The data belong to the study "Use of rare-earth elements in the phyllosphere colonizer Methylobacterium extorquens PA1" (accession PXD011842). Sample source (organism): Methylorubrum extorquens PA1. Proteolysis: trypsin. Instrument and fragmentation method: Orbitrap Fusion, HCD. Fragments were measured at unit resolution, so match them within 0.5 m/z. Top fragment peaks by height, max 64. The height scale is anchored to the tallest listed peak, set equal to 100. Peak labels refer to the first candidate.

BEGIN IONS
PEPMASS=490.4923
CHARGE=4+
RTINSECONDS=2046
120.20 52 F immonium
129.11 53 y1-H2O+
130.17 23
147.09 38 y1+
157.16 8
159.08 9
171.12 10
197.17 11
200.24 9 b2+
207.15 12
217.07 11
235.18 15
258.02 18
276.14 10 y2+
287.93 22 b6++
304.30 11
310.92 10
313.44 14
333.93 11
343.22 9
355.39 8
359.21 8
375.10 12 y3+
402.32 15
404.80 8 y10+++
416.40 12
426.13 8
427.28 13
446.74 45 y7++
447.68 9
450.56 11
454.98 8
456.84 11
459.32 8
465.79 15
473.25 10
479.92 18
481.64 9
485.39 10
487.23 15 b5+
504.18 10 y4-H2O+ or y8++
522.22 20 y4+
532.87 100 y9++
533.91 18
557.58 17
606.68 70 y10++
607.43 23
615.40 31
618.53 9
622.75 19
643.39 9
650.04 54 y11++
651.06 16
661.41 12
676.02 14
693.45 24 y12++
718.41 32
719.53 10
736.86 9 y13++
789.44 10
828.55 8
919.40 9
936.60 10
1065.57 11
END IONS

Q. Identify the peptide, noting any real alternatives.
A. AKSEASSSFGDDRVFVEK (high)

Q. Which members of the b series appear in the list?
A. b2, b5 and b6.

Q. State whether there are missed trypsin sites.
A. Yes: after K2 and R13 (2 in all).

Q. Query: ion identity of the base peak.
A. At m/z 532.87: y9++, corresponding to the last 9 residues (GDDRVFVEK), charge 2+.